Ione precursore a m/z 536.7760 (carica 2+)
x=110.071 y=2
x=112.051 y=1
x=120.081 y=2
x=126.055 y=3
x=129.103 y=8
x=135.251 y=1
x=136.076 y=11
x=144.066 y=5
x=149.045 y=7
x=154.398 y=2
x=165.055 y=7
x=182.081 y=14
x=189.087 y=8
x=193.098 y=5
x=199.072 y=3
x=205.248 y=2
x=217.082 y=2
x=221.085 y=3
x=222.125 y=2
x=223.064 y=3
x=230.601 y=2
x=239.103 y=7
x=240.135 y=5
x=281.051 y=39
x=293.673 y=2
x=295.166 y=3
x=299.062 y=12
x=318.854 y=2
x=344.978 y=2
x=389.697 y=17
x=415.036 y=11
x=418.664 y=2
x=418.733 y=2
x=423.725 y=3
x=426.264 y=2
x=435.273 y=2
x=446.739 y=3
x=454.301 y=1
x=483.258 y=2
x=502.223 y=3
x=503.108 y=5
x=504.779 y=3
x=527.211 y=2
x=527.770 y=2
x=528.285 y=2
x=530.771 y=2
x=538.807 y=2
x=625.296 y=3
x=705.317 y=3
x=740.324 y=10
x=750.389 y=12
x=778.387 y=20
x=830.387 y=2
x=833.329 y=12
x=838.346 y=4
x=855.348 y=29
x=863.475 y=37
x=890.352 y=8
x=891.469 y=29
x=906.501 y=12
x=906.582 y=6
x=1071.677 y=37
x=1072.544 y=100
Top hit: [-17.0265]-QKKDTGHIY (99%)
Modified residues: cyclisation to pyroglutamate on the N-terminus
Molecular formula: C48H73N13O15
Theoretical neutral mass: 1071.5349 Da
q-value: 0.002
Taxon: Homo sapiens
Order not fixed by the main ion series: Q1-K2, T5-H7
Peak assignments:
  1072.544 parent
  863.475 a8
  891.469 b8
  778.387 b7
  389.697 b7^2
  182.081 y1
  750.389 a7
  136.076 imm. Y
  240.135 b2
  295.166 y2
  705.317 y6
  483.258 b4
  222.125 b2-H2O
  110.071 imm. H
  527.770 parent-H2O^2
Probably mixed in: DTDDRTEGY, 2+, precursor 536.22. Ions: b2 217.082, y2 239.103, y5 625.296, y6 740.324, b7 833.329, y7 855.348, b8 890.352

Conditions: The sample material stems from Homo sapiens. Experimental condition: material: primary tumor tissue (colon); clinical group: colorectal adenocarcinoma; extract: HLA class I peptides (W6/32 immunoprecipitation). Measurement was carried out with no protease digestion. Spectra from Orbitrap Ascend.